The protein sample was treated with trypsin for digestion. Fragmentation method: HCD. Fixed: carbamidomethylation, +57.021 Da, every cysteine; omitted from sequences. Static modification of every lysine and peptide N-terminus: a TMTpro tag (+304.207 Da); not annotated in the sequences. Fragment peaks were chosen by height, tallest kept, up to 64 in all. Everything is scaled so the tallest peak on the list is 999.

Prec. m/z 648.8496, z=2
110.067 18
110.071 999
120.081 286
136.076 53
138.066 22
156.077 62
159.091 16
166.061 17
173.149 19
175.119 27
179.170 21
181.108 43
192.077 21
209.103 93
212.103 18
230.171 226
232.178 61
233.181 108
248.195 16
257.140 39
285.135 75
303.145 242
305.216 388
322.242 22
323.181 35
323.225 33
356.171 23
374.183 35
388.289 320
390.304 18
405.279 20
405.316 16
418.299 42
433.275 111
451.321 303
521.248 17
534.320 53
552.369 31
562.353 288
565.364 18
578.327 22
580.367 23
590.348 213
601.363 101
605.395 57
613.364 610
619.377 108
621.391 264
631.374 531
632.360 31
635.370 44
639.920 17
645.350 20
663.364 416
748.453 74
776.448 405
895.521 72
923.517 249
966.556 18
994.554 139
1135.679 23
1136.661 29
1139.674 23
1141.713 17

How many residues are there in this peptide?
Peptide length = 8 residues.

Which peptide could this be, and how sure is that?
QTELFAHF
Match probability: 99%
Close rivals: nothing close

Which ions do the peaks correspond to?
303.145,y2
374.183,y3
521.248,y4
433.275,b1
534.320,b2
663.364,b3
776.448,b4
923.517,b5
994.554,b6
285.135,y2-H2O
356.171,y3-H2O
645.350,b3-H2O
405.279,a1
635.370,a3
748.453,a4
895.521,a5
966.556,a6
110.071,imm H
120.081,imm F
305.216,whole tag

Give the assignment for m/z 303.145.
m/z 303.145 is assigned as y2, that is, the last 2 residues (HF), charge 1+.

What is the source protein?
SWI/SNF-related matrix-associated actin-dependent regulator of chromatin subfamily A member 5 (SMARCA5, O60264), residues 98 to 105; the same sequence is also encoded elsewhere (other genes: 1).

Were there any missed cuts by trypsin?
Missed cleavages: none.

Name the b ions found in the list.
b1, b2, b3, b4, b5 and b6.